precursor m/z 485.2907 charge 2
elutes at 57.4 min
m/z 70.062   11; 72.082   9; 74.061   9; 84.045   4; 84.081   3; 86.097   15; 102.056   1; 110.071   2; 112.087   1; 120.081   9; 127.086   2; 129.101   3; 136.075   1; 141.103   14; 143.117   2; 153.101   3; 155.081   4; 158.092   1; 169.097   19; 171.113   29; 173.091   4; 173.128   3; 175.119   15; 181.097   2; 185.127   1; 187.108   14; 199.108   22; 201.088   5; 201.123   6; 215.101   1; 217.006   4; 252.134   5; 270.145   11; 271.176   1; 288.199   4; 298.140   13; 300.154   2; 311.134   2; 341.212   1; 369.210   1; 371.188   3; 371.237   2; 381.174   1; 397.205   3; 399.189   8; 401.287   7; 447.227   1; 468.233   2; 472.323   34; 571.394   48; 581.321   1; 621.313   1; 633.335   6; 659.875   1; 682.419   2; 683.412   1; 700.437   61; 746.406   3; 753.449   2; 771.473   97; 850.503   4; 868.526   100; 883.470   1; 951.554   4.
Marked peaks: [(175.119, "y1"), (401.287, "y3"), (472.323, "y4"), (571.394, "y5"), (700.437, "y6"), (771.473, "y7"), (868.526, "y8"), (199.108, "b2"), (270.145, "b3"), (399.189, "b4"), (158.092, "y1-NH3"), (271.176, "y2-NH3"), (682.419, "y6-H2O"), (683.412, "y6-NH3"), (181.097, "b2-H2O"), (252.134, "b3-H2O"), (381.174, "b4-H2O"), (74.061, "a1"), (171.113, "a2"), (141.103, "internal-PA-CO"), (169.097, "internal-PA"), (173.091, "internal-AE-CO"), (185.127, "internal-AL"), (201.088, "internal-AE"), (298.140, "internal-PAE"), (300.154, "internal-AEV"), (72.082, "V immonium"), (84.045, "E-H2O immonium"), (86.097, "L/I immonium"), (102.056, "E immonium"), (112.087, "R-NH3 immonium")]
Best candidate: TPAEVALIR [99%]
Modified residues: none
Chemical formula: C43H76N12O13
Theoretical neutral mass: 968.5655 Da
Mass error: +1.4 ppm
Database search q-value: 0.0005
Protein match: Mitochondrial 2-oxoglutarate/malate carrier protein (SLC25A11, Q02978)
Residues: 138-146
Taxon: Homo sapiens
Order not fixed by the main ion series: none

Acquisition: This sample is of Homo sapiens origin. Experimental condition: extract: MHC class I immunoprecipitated peptides. The peptides under study were measured in the absence of a protease digestion step. For these measurements the instrument was orbitrap.